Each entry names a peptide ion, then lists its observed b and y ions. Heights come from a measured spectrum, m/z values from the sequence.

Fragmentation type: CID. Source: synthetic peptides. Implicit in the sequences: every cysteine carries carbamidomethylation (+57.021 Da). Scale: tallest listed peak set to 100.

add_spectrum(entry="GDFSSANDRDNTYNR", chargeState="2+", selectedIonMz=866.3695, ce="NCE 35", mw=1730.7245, msms=[
    (452.23, 1, "y3"),
    (469.73, 10, "y7++"),
    (553.27, 1, "y4"),
    (663.30, 1, "y11++"),
    (667.32, 19, "y5"),
    (780.35, 100, "y13++"),
    (782.34, 3, "y6"),
    (794.30, 2, "b8"),
    (938.44, 6, "y7"),
    (950.40, 1, "b9"),
    (1065.42, 16, "b10"),
    (1179.47, 1, "b11"),
    (1280.51, 1, "b12"),
    (1443.58, 1, "b13"),
    (1557.62, 2, "b14")
])

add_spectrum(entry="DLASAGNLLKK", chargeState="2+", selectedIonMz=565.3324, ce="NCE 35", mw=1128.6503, msms=[
    (229.12, 34, "b2"),
    (275.21, 8, "y2"),
    (300.16, 16, "b3"),
    (387.19, 7, "b4"),
    (388.29, 8, "y3"),
    (415.76, 26, "y8++"),
    (451.28, 100, "y9++"),
    (458.22, 4, "b5"),
    (501.38, 6, "y4"),
    (507.82, 56, "y10++"),
    (515.25, 2, "b6"),
    (615.42, 6, "y5"),
    (629.29, 1, "b7"),
    (672.44, 57, "y6"),
    (742.37, 8, "b8"),
    (743.48, 45, "y7"),
    (830.51, 78, "y8"),
    (855.46, 8, "b9"),
    (901.55, 55, "y9"),
    (983.55, 5, "b10")
])

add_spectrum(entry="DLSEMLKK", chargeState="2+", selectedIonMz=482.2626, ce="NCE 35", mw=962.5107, msms=[
    (147.11, 4, "y1"),
    (229.12, 16, "b2"),
    (275.21, 4, "y2"),
    (316.15, 4, "b3"),
    (368.21, 21, "y6++"),
    (388.29, 5, "y3"),
    (424.75, 64, "y7++"),
    (445.19, 3, "b4"),
    (519.33, 13, "y4"),
    (576.23, 6, "b5"),
    (648.37, 17, "y5"),
    (689.32, 7, "b6"),
    (735.41, 100, "y6"),
    (817.41, 1, "b7")
])

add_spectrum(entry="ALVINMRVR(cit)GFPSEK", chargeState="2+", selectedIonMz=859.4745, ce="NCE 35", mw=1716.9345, msms=[
    (276.16, 1, "y2"),
    (284.20, 3, "b3"),
    (363.19, 1, "y3"),
    (460.24, 33, "y4"),
    (460.75, 3, "y8++"),
    (556.32, 2, "b10++"),
    (607.31, 7, "y5"),
    (642.36, 1, "b6"),
    (661.34, 2, "y11++"),
    (664.33, 100, "y6"),
    (717.88, 4, "y12++"),
    (721.90, 1, "b13++"),
    (767.41, 4, "y13++"),
    (786.42, 2, "b14++"),
    (798.47, 6, "b7"),
    (821.42, 4, "y7"),
    (823.96, 6, "y14++"),
    (897.53, 5, "b8"),
    (920.48, 2, "y8"),
    (1054.62, 13, "b9"),
    (1076.58, 2, "y9"),
    (1111.64, 5, "b10"),
    (1207.63, 3, "y10"),
    (1258.71, 44, "b11"),
    (1321.67, 2, "y11"),
    (1434.75, 1, "y12"),
    (1442.79, 3, "b13"),
    (1571.84, 4, "b14")
])

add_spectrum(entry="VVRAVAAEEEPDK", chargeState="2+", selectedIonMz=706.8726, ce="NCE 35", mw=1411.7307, msms=[
    (262.14, 4, "y2"),
    (355.25, 4, "b3"),
    (359.19, 43, "y3"),
    (409.18, 1, "y7++"),
    (426.28, 1, "b4"),
    (488.24, 10, "y4"),
    (525.35, 6, "b5"),
    (596.39, 7, "b6"),
    (607.80, 2, "y11++"),
    (617.28, 12, "y5"),
    (657.34, 1, "y12++"),
    (667.42, 10, "b7"),
    (746.32, 4, "y6"),
    (796.47, 24, "b8"),
    (817.36, 5, "y7"),
    (888.39, 7, "y8"),
    (925.51, 39, "b9"),
    (987.46, 3, "y9"),
    (1054.55, 100, "b10"),
    (1058.50, 7, "y10"),
    (1266.63, 18, "b12")
])

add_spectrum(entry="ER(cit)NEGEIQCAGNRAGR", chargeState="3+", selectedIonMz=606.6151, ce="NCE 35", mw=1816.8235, msms=[
    (230.14, 2, "y4++"),
    (287.14, 2, "b2"),
    (303.18, 1, "y3"),
    (315.68, 19, "y6++"),
    (351.19, 4, "y7++"),
    (431.21, 23, "y8++"),
    (495.24, 43, "y9++"),
    (530.22, 1, "b4"),
    (551.78, 50, "y10++"),
    (559.23, 1, "b9++"),
    (573.32, 1, "y5"),
    (587.24, 4, "b5"),
    (594.75, 28, "b10++"),
    (616.30, 9, "y11++"),
    (644.81, 100, "y12++"),
    (709.33, 22, "y13++"),
    (758.33, 3, "b13++"),
    (766.36, 74, "y14++"),
    (844.90, 1, "y15++")
])